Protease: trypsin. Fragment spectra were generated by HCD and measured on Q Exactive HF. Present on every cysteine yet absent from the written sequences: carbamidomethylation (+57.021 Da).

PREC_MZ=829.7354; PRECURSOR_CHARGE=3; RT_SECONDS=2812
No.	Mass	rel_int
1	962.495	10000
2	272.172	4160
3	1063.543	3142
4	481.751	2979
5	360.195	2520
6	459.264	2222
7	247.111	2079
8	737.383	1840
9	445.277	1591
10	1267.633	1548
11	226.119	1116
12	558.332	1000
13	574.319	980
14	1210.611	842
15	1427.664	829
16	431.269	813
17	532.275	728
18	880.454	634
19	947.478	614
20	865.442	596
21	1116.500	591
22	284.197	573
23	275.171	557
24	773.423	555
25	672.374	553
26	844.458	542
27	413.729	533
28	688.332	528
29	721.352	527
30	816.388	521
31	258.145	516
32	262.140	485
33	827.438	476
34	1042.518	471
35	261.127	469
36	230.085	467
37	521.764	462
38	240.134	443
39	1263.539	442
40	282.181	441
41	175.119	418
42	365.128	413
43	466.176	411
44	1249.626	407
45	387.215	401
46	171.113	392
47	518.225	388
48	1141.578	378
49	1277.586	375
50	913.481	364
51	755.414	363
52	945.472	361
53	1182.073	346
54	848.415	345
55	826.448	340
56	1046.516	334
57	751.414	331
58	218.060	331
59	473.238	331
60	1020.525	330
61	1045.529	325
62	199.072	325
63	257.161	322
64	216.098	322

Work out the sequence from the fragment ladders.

Neutral mass 2486.184 Da (precursor m/z 829.7354, 3+).

y ladder, read from the C-terminal end, beginning with water plus a proton (19.018):
y2 275.171: +256.153 = possibly K + Q (order not shown)
y4 445.277: +170.106 = possibly A + V, or G + L/I (order not shown)
y5 574.319: +129.042 = E
y6 737.383: +163.064 = Y
y7 865.442: +128.059 = Q
y8 962.495: +97.053 = P
y9 1063.543: +101.048 = T
y10 1210.611: +147.068 = F
y11 1267.633: +57.022 = G
y12 1427.664: +160.031 = C(+57.02)
MH+ exceeds the last y ion by 1059.53, corresponding to a gap that this step does not resolve

From the N-terminus, the b series, with one proton (1.007) as its origin:
b2 247.111: +246.104 = possibly M(+15.99) + V (order not shown)
b3 360.195: +113.084 = L/I
b4 459.264: +99.069 = V
b5 558.332: +99.068 = V
b6 672.374: +114.042 = N
b7 773.423: +101.049 = T
b8 844.458: +71.035 = A
b 1277.586: +433.128 = a gap that this step does not resolve

Joining the ladders at b 844.458 and y 1427.664: 216.08 = possibly D + T, or E + S (order not shown)

The steps fix <246.104>LVVNTA<216.08>CGFTPQYE<170.106><256.153>, where a mass stands for residues that they leave open. L = Leu or Ile.

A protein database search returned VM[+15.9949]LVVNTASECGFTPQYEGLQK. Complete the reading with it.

Gap 246.104 -> VM[+15.9949] (246.104)
Gap 216.08 -> SE (216.075)
Gap 170.106 -> GL (170.106)
Gap 256.153 -> QK (256.154)
Calculated mass 2486.182 Da; observed 2486.184 Da.

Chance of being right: 0.99
Annotated peaks: int. GL = 171.11, int. NT = 216.10, int. CG = 218.06, int. PQ = 226.12, b2 = 247.11, y2-18 = 257.16, y2-17 = 258.15, int. M[+15.9949]L = 261.13, y2 = 275.17, b3 = 360.20, int. CGF = 365.13, a4 = 431.27, y4 = 445.28, b4 = 459.26, int. CGFT = 466.18, y8-17^2+ = 473.24, y8^2+ = 481.75, int. PQYE = 518.23, y9^2+ = 532.28, b5 = 558.33, y5 = 574.32, b6 = 672.37, int. PQYEGL = 688.33, y6 = 737.38, b7-18 = 755.41, b7 = 773.42, b8-18 = 826.45, b8-17 = 827.44, b8 = 844.46, y7-17 = 848.42, y7 = 865.44, b9-18 = 913.48, y8-17 = 945.47, y8 = 962.50, b10-18 = 1042.52, y9-18 = 1045.53, y9-17 = 1046.52, y9 = 1063.54, y10 = 1210.61, y11-18 = 1249.63, y11 = 1267.63, b12 = 1277.59, y12 = 1427.66